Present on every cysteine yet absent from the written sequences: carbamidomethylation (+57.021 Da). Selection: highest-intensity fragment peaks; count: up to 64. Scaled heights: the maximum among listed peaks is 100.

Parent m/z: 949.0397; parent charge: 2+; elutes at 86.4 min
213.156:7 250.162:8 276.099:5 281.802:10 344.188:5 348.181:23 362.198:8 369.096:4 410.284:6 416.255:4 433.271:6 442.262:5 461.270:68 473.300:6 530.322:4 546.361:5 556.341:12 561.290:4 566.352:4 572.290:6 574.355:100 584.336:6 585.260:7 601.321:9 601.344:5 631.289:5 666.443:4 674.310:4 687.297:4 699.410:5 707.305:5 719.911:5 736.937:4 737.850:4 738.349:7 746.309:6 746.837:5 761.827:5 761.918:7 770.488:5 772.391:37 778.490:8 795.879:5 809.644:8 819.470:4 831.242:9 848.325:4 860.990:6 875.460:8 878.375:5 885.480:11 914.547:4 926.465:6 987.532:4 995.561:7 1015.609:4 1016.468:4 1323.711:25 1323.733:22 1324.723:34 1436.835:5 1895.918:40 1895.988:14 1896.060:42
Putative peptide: TFVIIPELVLPNREVAS
How sure: low, 50%
Also possible: anything else (low, 50%)
Assignments:
- 461.270: b4
- 546.361: a5
- 556.341: b5-H2O
- 561.290: y5
- 574.355: b5
- 772.391: y7
- 860.990: b15++
- 885.480: y8
- 1323.733: y12
- 1436.835: y13

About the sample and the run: Protein cleavage by trypsin.